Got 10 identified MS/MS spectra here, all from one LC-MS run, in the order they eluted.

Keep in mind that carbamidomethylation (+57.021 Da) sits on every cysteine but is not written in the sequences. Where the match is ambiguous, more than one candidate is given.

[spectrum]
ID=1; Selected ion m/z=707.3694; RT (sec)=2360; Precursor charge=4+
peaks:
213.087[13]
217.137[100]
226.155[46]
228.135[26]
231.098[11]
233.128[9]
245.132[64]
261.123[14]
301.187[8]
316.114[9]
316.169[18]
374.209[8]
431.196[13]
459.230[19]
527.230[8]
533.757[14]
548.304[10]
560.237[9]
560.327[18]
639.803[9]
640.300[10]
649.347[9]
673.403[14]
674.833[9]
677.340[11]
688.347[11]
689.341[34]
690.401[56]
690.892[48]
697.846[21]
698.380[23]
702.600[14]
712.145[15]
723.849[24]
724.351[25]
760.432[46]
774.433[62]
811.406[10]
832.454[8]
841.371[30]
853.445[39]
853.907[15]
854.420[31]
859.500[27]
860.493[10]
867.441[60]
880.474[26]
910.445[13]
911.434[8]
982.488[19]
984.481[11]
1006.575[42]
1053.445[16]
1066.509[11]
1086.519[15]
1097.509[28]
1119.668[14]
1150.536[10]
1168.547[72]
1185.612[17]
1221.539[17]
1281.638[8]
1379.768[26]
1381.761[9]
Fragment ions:
mz,ion
673.403,y5
760.432,y6
859.500,y7
1006.575,y8
1119.668,y9
560.327,y9++
1379.768,y11
774.433,y13++
880.474,y15++
811.406,y21+++
867.441,y23+++
226.155,b2
1066.509,b10
533.757,b10++
639.803,b12++
723.849,b14++
853.907,b16++
910.445,b17++
689.341,b19+++
374.209,internal PYL
640.300,b12++ iso1
724.351,b14++ iso1
Candidate peptides: {"PKPAKQEGDDPDPAPYLFVSLEQKR at M+1": "90%"}

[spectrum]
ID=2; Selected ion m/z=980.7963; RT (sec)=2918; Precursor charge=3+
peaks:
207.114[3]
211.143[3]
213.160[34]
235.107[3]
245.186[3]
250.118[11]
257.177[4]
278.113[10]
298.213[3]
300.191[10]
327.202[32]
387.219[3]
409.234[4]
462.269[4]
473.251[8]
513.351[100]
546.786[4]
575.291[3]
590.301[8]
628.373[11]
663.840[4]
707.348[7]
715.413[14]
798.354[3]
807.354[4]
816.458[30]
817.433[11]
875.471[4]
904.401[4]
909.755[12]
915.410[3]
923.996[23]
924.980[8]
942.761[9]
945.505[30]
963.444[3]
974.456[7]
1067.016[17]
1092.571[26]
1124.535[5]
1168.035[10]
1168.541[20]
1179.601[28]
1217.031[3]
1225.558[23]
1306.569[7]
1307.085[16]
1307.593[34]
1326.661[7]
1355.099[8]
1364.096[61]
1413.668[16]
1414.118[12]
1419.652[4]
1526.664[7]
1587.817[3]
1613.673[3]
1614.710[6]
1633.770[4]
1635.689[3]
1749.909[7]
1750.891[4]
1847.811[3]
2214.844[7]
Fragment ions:
mz,ion
513.351,y4
257.177,y4++
628.373,y5
715.413,y6
816.458,y7
945.505,y8
473.251,y8++
1092.571,y9
546.786,y9++
1179.601,y10
590.301,y10++
1326.661,y11
663.840,y11++
707.348,y12++
1633.770,y14
1067.016,y18++
1124.535,y19++
1168.035,y20++
1225.558,y21++
1307.085,y22++
1364.096,y23++
1413.668,y24++
942.761,y24+++
213.160,b2
327.202,b3
807.354,b7
1306.569,b11
1526.664,b13
1847.811,b16
1217.031,y21-NH3++
1355.099,y23-H2O++
798.354,b14-H2O++
915.410,b16-H2O++
974.456,precursor-H2O+++
207.114,internal SF-CO
211.143,internal PI
235.107,internal SF
250.118,internal NY-CO
278.113,internal NY
1168.541,y20++ iso1
1307.593,y22++ iso1
Candidate peptides: {"IVNYDSDVREDGYSFSFETSDPIKR at M+1": "99%"}

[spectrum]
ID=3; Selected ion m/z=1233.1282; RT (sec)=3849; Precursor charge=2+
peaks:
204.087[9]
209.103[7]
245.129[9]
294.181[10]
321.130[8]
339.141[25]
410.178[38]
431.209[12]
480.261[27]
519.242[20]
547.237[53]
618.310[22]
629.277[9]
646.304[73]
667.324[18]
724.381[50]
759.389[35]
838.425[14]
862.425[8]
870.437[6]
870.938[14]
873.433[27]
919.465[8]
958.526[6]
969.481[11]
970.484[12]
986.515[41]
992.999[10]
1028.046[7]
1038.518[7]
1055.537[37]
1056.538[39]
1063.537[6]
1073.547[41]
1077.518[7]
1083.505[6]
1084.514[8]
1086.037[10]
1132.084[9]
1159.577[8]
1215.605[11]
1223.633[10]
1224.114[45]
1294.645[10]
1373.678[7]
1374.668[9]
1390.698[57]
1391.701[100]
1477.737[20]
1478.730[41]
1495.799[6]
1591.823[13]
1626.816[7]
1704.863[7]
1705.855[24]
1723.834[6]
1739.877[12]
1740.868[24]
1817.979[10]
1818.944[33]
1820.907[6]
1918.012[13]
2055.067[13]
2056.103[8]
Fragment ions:
mz,ion
294.181,y2
480.261,y3
724.381,y5
838.425,y6
969.481,y7
1084.514,y8
1294.645,y10
1391.701,y11
1478.730,y12
1591.823,y13
1705.855,y14
1818.944,y15
1918.012,y16
2055.067,y17
1028.046,y17++
1063.537,y18++
1132.084,y19++
339.141,b3
410.178,b4
547.237,b5
646.304,b6
759.389,b7
873.433,b8
986.515,b9
1073.547,b10
1495.799,b14
1626.816,b15
1740.868,b16
870.938,b16++
919.465,b17++
992.999,b18++
1086.037,b19++
1159.577,b20++
1374.668,y11-NH3
321.130,b3-H2O
629.277,b6-NH3
1055.537,b10-H2O
1056.538,b10-NH3
1477.737,b14-H2O
1723.834,b16-NH3
862.425,b16-NH3++
1820.907,b17-NH3
1077.518,b19-NH3++
958.526,a9
1223.633,precursor-H2O++
1224.114,precursor-NH3++
209.103,internal HA
245.129,internal PF
431.209,internal PFW
970.484,y7 iso1
Candidate peptides: {"SNHAHVLNLSPPLN[Deamidated]MNPFWFK at M+1": "90%"}

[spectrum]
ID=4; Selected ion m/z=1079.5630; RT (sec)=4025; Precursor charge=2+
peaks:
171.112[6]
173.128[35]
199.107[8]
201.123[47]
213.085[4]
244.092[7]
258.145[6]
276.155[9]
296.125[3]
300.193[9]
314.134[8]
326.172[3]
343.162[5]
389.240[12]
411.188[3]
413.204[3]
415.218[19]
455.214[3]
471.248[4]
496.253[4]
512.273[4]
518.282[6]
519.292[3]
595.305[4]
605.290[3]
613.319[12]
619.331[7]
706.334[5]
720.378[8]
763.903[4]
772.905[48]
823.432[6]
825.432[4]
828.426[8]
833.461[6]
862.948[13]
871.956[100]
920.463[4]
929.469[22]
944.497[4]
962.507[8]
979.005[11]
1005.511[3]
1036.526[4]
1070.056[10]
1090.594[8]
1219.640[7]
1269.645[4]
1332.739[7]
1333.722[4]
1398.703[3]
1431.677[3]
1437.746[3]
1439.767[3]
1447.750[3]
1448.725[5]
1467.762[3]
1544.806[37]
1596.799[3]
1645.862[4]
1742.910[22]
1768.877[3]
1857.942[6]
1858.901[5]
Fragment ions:
mz,ion
276.155,y2
389.240,y3
518.282,y4
619.331,y5
720.378,y6
833.461,y7
962.507,y8
1090.594,y9
1219.640,y10
1447.750,y12
1544.806,y13
772.905,y13++
1645.862,y14
823.432,y14++
1742.910,y15
871.956,y15++
1857.942,y16
929.469,y16++
979.005,y17++
201.123,b2
300.193,b3
415.218,b4
512.273,b5
613.319,b6
1437.746,b13
1768.877,b16
258.145,y2-H2O
944.497,y8-H2O
763.903,y13-H2O++
862.948,y15-H2O++
595.305,b6-H2O
173.128,a2
1070.056,precursor-H2O++
171.112,internal PT-CO
199.107,internal PT
213.085,internal DP
296.125,internal DPT-H2O
314.134,internal DPT
326.172,internal PDL
411.188,internal DPTP
413.204,internal VDPT
455.214,internal PDLE
Candidate peptides: {"SLVDPTPDLEKELTTELEK at M+1": "99%"}

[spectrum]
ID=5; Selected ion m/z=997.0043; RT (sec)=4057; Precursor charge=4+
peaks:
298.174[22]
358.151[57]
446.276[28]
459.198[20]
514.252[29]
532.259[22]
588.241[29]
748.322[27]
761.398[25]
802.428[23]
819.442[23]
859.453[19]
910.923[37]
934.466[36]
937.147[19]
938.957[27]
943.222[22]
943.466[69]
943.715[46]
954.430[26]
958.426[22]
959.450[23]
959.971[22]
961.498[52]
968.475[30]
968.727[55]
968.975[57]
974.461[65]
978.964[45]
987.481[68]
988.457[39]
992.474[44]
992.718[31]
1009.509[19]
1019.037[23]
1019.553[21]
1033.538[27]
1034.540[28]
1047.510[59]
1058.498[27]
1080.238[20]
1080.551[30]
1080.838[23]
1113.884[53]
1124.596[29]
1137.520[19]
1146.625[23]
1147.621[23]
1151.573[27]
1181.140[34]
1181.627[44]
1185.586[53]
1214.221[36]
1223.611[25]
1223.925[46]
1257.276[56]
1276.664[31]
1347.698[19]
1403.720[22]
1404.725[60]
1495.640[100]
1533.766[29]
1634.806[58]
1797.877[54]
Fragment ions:
mz,ion
446.276,y3
761.398,y5
1495.640,y11
748.322,y11++
974.461,y16++
1113.884,y28+++
1151.573,y29+++
1223.611,y31+++
1257.276,y32+++
943.222,y32++++
968.475,y33++++
532.259,b5
1019.037,b18++
1124.596,b21++
1181.140,b22++
298.174,b3-H2O
514.252,b5-H2O
943.466,y32++++ iso1
943.715,y32++++ iso2
968.727,y33++++ iso1
968.975,y33++++ iso2
Candidate peptides: {"ITTDTITVNHFRPNLVVDGPGLKPYDEDDWEWIK at M+1": "90%"}

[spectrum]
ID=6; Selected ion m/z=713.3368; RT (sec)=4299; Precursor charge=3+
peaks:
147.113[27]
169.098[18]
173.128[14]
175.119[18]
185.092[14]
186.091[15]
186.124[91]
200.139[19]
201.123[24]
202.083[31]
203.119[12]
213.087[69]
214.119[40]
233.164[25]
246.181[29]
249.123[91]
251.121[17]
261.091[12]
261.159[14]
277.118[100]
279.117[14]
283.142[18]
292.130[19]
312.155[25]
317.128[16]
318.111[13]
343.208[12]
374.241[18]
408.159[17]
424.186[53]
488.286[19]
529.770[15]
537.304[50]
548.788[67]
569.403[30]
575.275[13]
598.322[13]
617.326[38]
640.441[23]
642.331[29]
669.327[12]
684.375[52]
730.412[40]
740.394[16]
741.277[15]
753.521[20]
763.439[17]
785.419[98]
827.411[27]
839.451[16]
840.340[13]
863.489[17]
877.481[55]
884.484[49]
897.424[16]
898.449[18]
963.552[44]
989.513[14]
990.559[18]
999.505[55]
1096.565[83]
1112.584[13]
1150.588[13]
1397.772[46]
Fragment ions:
mz,ion
147.113,y1
246.181,y2
374.241,y3
537.304,y4
684.375,y5
785.419,y6
884.484,y7
999.505,y8
1096.565,y9
548.788,y9++
277.118,b2
424.186,b3
249.123,a2
173.128,internal VT-CO
185.092,internal PD-CO
201.123,internal VT
202.083,internal SN
213.087,internal PD
251.121,internal FM-CO
261.091,internal ME
279.117,internal FM
292.130,internal YQ
312.155,internal PDV
318.111,internal MEG
408.159,internal EFM
Candidate peptides: {"FEFMEGVSNPDVTFYQVK at M+1": "98%"}

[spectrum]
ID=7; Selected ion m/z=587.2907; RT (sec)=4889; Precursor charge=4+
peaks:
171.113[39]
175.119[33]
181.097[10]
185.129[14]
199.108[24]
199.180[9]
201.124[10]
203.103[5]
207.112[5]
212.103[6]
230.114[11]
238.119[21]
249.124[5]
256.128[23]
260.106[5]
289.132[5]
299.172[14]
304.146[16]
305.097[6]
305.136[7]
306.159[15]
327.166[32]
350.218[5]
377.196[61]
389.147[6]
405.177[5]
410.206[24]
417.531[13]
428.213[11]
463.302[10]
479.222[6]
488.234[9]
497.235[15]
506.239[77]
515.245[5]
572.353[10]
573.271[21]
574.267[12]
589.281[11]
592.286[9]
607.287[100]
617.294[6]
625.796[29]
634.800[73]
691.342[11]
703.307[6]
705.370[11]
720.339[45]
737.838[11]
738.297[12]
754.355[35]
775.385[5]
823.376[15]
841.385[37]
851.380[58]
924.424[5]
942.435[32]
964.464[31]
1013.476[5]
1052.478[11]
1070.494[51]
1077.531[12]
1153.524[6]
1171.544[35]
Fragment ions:
mz,ion
175.119,y1
306.159,y2
377.196,y3
506.239,y4
607.287,y5
304.146,y5++
754.355,y6
841.385,y7
942.435,y8
1013.476,y9
1070.494,y10
1171.544,y11
634.800,y12++
691.342,y13++
185.129,b2
573.271,b5
720.339,b6
851.380,b7
964.464,b8
289.132,y2-NH3
488.234,y4-H2O
589.281,y5-H2O
823.376,y7-H2O
924.424,y8-H2O
1052.478,y10-H2O
1153.524,y11-H2O
625.796,y12-H2O++
703.307,b6-NH3
171.113,internal PT-CO
181.097,internal PT-H2O
199.108,internal PT
212.103,internal TGA-H2O
230.114,internal TGA
238.119,internal PTG-H2O
249.124,internal FT
256.128,internal PTG
260.106,internal MQ
327.166,internal PTGA
389.147,internal MQE
405.177,internal QEF
428.213,internal PTGAT
515.245,internal PTGATS
Candidate peptides: {"LAMQEFMILPTGATSFTEAMR at M+1": "99%"}

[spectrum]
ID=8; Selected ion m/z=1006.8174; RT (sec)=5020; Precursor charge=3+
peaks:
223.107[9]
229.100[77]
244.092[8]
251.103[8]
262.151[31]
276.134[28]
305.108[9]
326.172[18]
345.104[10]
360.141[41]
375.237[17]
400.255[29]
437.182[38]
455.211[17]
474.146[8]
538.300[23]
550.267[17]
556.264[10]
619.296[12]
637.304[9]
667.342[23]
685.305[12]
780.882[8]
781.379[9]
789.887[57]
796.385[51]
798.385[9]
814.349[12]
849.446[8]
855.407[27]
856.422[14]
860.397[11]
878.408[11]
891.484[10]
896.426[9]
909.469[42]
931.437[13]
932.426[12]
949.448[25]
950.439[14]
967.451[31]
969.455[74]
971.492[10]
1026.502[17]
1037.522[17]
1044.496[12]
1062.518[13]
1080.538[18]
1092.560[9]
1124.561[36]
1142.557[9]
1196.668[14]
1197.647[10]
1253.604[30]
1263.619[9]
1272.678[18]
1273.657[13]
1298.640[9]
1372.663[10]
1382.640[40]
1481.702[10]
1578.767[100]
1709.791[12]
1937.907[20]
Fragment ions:
mz,ion
262.151,y2
375.237,y3
538.300,y4
667.342,y5
796.385,y6
909.469,y7
1037.522,y8
1124.561,y9
1253.604,y10
1382.640,y11
1481.702,y12
1578.767,y13
789.887,y13++
855.407,y14++
1937.907,y16
969.455,y16++
251.103,b2
437.182,b3
550.267,b4
637.304,b5
967.451,b9
1080.538,b10
780.882,y13-H2O++
781.379,y13-NH3++
878.408,b8-H2O
949.448,b9-H2O
1062.518,b10-H2O
223.107,a2
229.100,internal PM
326.172,internal PVE
360.141,internal PMM
455.211,internal PVEE
556.264,internal PMMPV
685.305,internal PMMPVE
Candidate peptides: {"SYWLSTSAAIPMMPVEESQIEEYISR at M+1": "99%"}

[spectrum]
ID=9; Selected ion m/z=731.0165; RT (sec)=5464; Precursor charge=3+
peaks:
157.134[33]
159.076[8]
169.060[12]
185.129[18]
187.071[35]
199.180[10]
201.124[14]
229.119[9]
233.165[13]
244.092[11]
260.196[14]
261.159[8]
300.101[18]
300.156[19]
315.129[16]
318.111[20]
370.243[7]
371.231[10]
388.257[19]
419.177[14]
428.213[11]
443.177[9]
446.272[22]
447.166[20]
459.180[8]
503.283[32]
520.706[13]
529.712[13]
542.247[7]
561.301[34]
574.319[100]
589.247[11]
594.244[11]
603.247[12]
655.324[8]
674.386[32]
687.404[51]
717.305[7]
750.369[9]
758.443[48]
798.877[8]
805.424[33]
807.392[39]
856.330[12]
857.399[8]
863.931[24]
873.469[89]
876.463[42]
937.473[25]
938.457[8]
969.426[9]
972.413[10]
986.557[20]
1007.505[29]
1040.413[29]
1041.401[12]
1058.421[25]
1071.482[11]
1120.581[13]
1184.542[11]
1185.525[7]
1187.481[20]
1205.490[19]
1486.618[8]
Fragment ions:
mz,ion
260.196,y2
388.257,y3
503.283,y4
574.319,y5
687.404,y6
758.443,y7
873.469,y8
986.557,y9
750.369,y13++
807.392,y14++
863.931,y15++
937.473,y16++
187.071,b2
318.111,b3
1058.421,b9
1205.490,b10
370.243,y3-H2O
371.231,y3-NH3
798.877,y14-NH3++
169.060,b2-H2O
300.101,b3-H2O
447.166,b4-H2O
1040.413,b9-H2O
1041.401,b9-NH3
1187.481,b10-H2O
1486.618,b13-H2O
159.076,a2
157.134,internal AI-CO
185.129,internal AI
201.124,internal LD-CO
229.119,internal LD
233.165,internal FL-CO
244.092,internal DQ
261.159,internal FL
300.156,internal LDA
315.129,internal ADQ
428.213,internal IADQ
Candidate peptides: {"EGMFLNTQDFLDAIADQLK, carrying a sodium ion in place of a proton (+21.982 Da) at an undetermined site": "90%"}

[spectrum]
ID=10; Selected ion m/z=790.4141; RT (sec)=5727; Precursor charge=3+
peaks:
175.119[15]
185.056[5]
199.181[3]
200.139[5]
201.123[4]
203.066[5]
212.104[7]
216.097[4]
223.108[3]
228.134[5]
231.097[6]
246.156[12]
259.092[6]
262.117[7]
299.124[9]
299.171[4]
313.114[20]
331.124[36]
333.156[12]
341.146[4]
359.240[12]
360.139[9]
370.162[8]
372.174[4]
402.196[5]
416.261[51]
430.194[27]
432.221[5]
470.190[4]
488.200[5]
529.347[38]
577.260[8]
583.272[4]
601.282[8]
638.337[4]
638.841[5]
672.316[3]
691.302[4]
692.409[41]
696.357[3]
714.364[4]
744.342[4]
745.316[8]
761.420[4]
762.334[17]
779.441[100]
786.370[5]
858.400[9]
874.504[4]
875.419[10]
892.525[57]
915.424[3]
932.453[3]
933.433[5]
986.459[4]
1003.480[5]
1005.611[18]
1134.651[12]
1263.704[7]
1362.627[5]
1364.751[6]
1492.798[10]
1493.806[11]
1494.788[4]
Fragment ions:
mz,ion
175.119,y1
246.156,y2
359.240,y3
416.261,y4
529.347,y5
692.409,y6
779.441,y7
892.525,y8
1005.611,y9
1134.651,y10
1263.704,y11
1364.751,y12
1492.798,y14
203.066,b2
331.124,b3
430.194,b4
577.260,b5
691.302,b6
762.334,b7
875.419,b8
932.453,b9
1003.480,b10
1362.627,b13
185.056,b2-H2O
313.114,b3-H2O
745.316,b7-NH3
858.400,b8-NH3
915.424,b9-NH3
986.459,b10-NH3
402.196,a4
200.139,internal QV-CO
201.123,internal LS
216.097,internal SQ
228.134,internal QV
231.097,internal TE
259.092,internal EE
262.117,internal FN
299.171,internal NAI
333.156,internal FNA
360.139,internal TEE
372.174,internal EEL
432.221,internal VFNA
1493.806,y14 iso1
Candidate peptides: {"DSQVFNAIGATEELLSYIGLAR at M+2": "99%"}

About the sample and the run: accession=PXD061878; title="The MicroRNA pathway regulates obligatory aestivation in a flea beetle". Organism(s): Psylliodes chrysocephalus. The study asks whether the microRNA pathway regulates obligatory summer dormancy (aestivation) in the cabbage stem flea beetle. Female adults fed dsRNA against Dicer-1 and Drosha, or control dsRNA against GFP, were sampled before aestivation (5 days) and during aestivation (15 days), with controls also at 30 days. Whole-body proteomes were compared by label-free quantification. The proteins had been digested by trypsin. Fragment spectra were generated by HCD and measured on Q Exactive.